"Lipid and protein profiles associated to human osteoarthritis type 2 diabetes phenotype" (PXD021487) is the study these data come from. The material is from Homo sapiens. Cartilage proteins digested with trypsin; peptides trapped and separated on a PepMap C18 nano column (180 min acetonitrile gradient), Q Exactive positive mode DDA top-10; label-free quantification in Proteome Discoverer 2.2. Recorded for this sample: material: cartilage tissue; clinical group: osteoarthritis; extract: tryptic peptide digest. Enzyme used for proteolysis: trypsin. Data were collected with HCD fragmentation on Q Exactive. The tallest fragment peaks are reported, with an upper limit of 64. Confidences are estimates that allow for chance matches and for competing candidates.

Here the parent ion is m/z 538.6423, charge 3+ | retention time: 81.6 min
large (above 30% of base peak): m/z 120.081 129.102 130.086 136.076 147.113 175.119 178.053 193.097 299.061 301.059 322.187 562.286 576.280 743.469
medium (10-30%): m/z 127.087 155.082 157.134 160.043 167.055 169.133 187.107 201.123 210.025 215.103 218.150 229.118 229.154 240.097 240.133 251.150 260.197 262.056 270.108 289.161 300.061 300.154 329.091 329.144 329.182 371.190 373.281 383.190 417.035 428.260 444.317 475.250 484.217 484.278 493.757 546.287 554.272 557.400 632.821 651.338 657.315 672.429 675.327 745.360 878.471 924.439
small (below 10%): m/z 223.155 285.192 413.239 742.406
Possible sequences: {"IK(carb)DVDEKADIALIK": 0.75, "(carb)-IKDVDEKADIALIK": 0.10, "none of these": 0.15}
The site of the modification is ambiguous.
Protein: Serine protease HTRA1 (HTRA1, Q92743)
Residues: 242-255
Taxon: Homo sapiens
Peak identities for the first candidate:
y1-H2O	129.102
y1-NH3	130.086
y1	147.113
y2	260.197
b2	285.192
y3	373.281
b3-NH3	383.190
y4	444.317
y5	557.400
y6	672.429
y13-NH3 2+	742.406
y7	743.469